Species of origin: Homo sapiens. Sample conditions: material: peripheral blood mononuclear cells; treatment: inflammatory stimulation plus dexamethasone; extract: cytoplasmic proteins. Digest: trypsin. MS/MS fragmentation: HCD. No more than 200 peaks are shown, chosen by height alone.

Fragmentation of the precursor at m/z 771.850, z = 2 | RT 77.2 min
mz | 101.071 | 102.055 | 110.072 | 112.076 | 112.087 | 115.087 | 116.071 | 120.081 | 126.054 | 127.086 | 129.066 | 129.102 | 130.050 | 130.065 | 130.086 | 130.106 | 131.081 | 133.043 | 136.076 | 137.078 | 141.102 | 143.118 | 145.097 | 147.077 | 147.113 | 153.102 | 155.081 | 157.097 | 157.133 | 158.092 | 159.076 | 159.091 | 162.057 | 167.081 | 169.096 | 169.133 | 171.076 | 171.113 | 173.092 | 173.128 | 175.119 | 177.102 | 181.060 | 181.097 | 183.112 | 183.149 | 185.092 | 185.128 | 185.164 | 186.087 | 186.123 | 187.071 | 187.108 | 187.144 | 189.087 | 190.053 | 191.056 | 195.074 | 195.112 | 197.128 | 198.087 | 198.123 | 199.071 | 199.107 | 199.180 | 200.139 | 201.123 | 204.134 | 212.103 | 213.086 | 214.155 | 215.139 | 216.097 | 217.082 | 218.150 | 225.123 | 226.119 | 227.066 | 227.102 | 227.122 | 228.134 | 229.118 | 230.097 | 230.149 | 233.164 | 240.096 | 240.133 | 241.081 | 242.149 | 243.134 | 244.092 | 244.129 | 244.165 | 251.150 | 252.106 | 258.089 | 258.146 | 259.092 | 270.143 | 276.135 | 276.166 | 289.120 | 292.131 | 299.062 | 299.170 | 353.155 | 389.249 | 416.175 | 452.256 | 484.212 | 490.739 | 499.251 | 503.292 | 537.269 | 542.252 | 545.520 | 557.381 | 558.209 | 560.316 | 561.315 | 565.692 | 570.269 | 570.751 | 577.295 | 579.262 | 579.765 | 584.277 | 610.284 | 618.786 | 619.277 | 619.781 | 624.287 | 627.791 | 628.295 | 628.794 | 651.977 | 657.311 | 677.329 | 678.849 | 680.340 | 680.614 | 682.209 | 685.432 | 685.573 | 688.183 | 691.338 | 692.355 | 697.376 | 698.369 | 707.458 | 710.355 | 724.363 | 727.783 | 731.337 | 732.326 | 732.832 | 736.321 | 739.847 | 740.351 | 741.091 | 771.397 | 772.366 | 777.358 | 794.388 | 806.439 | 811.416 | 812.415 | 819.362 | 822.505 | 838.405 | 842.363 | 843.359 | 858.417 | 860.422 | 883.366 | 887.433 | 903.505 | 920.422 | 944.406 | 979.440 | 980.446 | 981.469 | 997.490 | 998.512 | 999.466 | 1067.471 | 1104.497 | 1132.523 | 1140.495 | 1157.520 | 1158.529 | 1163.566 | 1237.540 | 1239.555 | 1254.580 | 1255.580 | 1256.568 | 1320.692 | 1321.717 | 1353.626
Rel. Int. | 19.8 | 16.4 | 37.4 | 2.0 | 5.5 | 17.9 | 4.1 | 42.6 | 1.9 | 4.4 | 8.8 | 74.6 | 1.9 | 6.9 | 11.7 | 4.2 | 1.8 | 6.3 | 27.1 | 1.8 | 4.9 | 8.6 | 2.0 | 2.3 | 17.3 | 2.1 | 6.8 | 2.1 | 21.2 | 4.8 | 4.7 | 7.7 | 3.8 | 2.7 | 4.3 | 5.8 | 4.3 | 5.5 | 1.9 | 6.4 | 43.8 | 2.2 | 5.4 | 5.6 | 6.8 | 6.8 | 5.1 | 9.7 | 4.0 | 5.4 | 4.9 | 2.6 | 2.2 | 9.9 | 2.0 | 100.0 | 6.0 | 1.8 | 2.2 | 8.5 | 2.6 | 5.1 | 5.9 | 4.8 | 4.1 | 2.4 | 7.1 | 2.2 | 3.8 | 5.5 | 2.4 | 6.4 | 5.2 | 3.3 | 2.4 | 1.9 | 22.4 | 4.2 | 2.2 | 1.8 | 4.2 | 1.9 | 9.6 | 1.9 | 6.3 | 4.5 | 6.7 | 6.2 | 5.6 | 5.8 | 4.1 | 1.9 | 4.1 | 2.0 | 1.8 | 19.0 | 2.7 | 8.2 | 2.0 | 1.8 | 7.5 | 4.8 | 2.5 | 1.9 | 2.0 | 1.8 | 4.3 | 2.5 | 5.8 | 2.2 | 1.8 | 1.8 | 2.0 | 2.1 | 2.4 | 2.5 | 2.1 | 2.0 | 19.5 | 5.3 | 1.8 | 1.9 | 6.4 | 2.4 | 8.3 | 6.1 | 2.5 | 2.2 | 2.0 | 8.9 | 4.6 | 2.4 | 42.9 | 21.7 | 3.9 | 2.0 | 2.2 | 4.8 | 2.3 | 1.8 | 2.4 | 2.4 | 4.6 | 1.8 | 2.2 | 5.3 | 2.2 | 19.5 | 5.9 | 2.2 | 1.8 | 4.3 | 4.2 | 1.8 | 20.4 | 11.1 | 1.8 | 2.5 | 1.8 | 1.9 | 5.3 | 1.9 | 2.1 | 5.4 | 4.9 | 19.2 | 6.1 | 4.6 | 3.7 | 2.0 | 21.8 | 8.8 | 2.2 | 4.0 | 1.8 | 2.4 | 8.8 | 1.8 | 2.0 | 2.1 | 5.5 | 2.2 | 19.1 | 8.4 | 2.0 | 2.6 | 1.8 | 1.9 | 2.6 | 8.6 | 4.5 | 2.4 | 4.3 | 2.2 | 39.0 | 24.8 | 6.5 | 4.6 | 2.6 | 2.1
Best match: [Acetyl]-M[Oxidation]VPC[Carbamidomethyl]WNHGNITR, high
PTMs: acetylation on the N-terminus, oxidation on M1 and carbamidomethylation on C4
Formula: C65H99N21O19S2
Source protein: Phosphatidylinositol 3,4,5-trisphosphate 5-phosphatase 1 (INPP5D, Q92835)
Species: Homo sapiens
Residues the ladder does not order: none
Ion assignments: y1 = 175.12, y2 = 276.17, y3 = 389.25, y4 = 503.29, y5 = 560.32, y6 = 697.38, y7 = 811.42, y8 = 997.49, y8++ = 499.25, y9 = 1157.52, y9++ = 579.26, y10 = 1254.58, y10++ = 627.79, y11 = 1353.63, y11++ = 677.33, b1 = 190.05, b2 = 289.12, y1-NH3 = 158.09, y6-NH3 = 680.34, y7-NH3 = 794.39, y8-NH3++ = 490.74, y9-NH3 = 1140.50, y9-H2O++ = 570.27, y9-NH3++ = 570.75, y10-NH3 = 1237.54, y10-H2O++ = 618.79, y10-NH3++ = 619.28, b2-CH4SO = 225.12, a1 = 162.06, parent-CH4SO++ = 739.85, internal PC[Carbamidomethyl]WN = 558.21, imm H = 110.07, imm R-NH3 = 112.09, imm C(cam) = 133.04, imm W = 159.09, b1 isotope = 191.06, y5 isotope = 561.32, y9++ isotope = 579.77, y10-NH3++ isotope = 619.78, y10++ isotope = 628.30, y10++ 2nd isotope = 628.79, parent-CH4SO++ isotope = 740.35, y7 isotope = 812.42, y9 isotope = 1158.53, y10 isotope = 1255.58